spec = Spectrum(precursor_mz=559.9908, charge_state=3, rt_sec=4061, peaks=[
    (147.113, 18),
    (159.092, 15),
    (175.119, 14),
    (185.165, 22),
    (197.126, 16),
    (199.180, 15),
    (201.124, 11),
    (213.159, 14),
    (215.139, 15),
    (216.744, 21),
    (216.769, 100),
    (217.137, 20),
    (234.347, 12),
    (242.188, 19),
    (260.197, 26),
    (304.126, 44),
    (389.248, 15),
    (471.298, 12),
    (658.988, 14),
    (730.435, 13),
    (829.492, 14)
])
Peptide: LKFPEPHVVLEELK
Est. probability: 90%
Mods: none | Bonds covered: 6 of 13 | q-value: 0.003 | Protein: Selenoprotein H (SELENOH, A0AAA9TXF1) | Taxon: Bos taurus | Residues the ladder does not order: L1-K2, P4-H7, V9-E12
Explained peaks:
  147.113 y1
  260.197 y2
  730.435 y6
  829.492 y7
  242.188 b2
  389.248 b3

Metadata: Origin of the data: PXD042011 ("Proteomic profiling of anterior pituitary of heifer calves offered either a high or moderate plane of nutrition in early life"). The sample was sourced from Bos taurus. Sample conditions: material: anterior pituitary; treatment: high plane of nutrition; time: 21 weeks of age. Proteins were subjected to digestion with trypsin. Spectra were recorded on Q Exactive HF using HCD fragmentation.